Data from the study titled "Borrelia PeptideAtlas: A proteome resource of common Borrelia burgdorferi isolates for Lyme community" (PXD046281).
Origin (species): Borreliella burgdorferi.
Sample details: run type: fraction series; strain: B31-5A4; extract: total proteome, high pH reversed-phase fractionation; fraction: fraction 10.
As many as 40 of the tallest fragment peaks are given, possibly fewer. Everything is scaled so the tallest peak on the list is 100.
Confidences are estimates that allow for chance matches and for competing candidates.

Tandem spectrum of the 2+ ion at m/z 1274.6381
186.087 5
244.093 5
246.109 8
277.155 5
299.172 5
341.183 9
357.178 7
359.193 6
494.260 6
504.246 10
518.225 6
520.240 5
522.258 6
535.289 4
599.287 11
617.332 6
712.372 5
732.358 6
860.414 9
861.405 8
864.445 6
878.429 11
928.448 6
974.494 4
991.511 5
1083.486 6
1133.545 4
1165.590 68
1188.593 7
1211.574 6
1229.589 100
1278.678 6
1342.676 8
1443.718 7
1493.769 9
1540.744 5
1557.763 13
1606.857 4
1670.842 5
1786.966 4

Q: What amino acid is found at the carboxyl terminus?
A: K, that is, lysine.

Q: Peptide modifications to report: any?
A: Yes, modified as follows: oxidation on M20.

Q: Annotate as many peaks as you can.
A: {"y5": 599.287, "y6": 712.372, "y8": 928.448, "y11": 1229.589, "y12": 1342.676, "y13": 1443.718, "y14": 1557.763, "y15": 1670.842, "b3": 246.109, "b4": 359.193, "b5": 522.258, "b8": 878.429, "b9": 991.511, "y5-CH4SO": 535.289, "y8-CH4SO": 864.445, "y11-CH4SO": 1165.590, "y11-H2O": 1211.574, "y12-CH4SO": 1278.678, "y14-CH4SO": 1493.769, "y14-NH3": 1540.744, "y15-CH4SO": 1606.857, "b4-H2O": 341.183, "b5-H2O": 504.246, "b6-H2O": 617.332, "b7-NH3": 732.358, "b8-H2O": 860.414, "b8-NH3": 861.405, "b9-NH3": 974.494, "b11-H2O": 1188.593, "a5": 494.260, "internal-NE": 244.093, "internal-IY": 277.155, "internal-LNE": 357.178, "internal-PGFTD": 518.225, "internal-YLNE": 520.240}

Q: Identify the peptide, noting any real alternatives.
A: SGTIYLNEINTIPGFTDISM[Oxidation]FAK, probability 99%

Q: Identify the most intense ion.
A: m/z 1229.589, ion y11, the last 11 residues (PGFTDISMFAK), charge 1+.